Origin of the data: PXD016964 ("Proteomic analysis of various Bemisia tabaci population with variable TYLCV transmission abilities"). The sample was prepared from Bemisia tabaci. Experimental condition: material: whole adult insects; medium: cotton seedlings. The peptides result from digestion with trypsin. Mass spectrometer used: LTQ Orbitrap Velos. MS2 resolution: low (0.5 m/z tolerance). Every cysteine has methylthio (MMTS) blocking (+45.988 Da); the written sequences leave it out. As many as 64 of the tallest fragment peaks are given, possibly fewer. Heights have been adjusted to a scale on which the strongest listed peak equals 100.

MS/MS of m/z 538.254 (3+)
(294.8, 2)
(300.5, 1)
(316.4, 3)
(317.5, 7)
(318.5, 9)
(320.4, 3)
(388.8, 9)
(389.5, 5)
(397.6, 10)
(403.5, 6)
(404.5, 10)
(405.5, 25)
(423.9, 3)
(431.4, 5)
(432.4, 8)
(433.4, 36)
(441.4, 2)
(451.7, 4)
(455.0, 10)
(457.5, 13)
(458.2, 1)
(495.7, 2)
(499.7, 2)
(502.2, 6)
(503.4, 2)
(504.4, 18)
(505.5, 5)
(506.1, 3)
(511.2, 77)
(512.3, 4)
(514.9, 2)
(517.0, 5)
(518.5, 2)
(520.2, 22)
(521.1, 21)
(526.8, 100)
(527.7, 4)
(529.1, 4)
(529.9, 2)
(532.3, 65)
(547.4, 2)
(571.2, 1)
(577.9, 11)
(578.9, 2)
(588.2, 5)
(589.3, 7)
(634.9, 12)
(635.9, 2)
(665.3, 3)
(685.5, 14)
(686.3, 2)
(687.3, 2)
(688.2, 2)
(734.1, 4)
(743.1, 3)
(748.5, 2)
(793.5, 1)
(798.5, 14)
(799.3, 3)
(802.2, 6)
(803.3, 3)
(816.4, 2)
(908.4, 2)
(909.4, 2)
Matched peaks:
502.2	y4
665.3	y5 +Y
793.5	y6 +Q
397.6	y6++
908.4	y7 +D
455.0	y7++
504.4	y8++ +V
577.9	y9++ +M(ox)
634.9	y10++ +N
685.5	y11++ +T
457.5	y11+++
588.2	b5-H2O
532.3	parent-H2O+++
Suggested sequence: QDTNM(ox)VDQYLNKK
Confidence: 0.90
Molecular formula: C67H109N19O25S; Calculated mass: 1611.7563 Da; Intensity explained: 27%; Backbone bonds with an ion: 8 of 12; Protein: Cytosolic fatty-acid binding proteins domain-containing protein (BEMITA_LOCUS4708, A0A9P0A8C8); Species: Bemisia tabaci